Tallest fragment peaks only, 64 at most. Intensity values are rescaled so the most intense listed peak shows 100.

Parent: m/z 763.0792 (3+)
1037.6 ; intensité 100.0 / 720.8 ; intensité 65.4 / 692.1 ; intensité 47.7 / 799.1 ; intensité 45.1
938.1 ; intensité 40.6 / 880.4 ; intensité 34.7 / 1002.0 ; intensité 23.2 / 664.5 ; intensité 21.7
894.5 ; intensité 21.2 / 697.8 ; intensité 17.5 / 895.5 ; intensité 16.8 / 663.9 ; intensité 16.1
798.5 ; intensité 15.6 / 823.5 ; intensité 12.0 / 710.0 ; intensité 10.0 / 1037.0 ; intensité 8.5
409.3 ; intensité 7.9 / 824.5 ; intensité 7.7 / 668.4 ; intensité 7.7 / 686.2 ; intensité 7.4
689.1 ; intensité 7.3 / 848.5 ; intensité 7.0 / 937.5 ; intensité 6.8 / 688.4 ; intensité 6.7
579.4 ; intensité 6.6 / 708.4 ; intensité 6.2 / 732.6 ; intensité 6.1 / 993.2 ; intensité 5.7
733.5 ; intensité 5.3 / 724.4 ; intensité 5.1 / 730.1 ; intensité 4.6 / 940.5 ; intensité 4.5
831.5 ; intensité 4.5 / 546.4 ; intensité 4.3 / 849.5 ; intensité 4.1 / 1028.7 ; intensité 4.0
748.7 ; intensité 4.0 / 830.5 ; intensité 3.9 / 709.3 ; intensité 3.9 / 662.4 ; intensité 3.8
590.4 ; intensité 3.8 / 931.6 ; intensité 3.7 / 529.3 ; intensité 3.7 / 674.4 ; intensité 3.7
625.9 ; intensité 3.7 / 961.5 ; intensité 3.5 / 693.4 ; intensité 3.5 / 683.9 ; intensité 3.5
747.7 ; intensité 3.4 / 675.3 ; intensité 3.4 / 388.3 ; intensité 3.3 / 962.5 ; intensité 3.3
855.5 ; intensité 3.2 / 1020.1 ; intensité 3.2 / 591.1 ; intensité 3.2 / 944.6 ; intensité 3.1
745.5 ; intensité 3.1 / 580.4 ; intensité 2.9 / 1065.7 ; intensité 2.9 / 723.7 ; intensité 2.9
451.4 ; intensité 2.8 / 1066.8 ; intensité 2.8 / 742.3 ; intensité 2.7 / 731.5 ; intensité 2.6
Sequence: TIAQDYGVLK[+304.2071]ADEGISFR
Confidence: 99%
PTMs: a TMTpro tag on K10
Calculated mass: 2286.2181 Da
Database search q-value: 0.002
Protein: Peroxiredoxin-1 (PRDX1, Q06830)
Position in protein: 111-128
Species: Homo sapiens
Measured neutral mass: 2286.216 Da
Residues the ladder does not order: T1-I2, G7-V8, G14-I15, S16-R18
Fragment matches:
- 409.3: y3
- 529.3: b5
- 579.4: y5
- 580.4: y5 M+1
- 663.9: y9++
- 674.4: b6-H2O
- 692.1: y16+++
- 697.8: b10++
- 708.4: y6
- 720.8: y10++
- 798.5: y12++
- 823.5: y7
- 824.5: y7 M+1
- 830.5: b8-H2O
- 831.5: b8-NH3
- 848.5: b8
- 849.5: b8 M+1
- 880.4: y13++
- 894.5: y8
- 937.5: y14++
- 961.5: b9
- 1002.0: y15++
- 1037.0: y16++

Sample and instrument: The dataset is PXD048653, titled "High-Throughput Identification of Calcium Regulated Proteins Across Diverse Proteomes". Sample organism: Homo sapiens. Experimental condition: strain: HEK293T; material: cell lysate, soluble fraction after heating; treatment: thermal gradient 42-62 °C (PISA); fraction: 2. Cleaved with trypsin. Fragmentation by CID; spectra measured on Orbitrap Eclipse. Expect fragment mass errors of up to 0.5 m/z.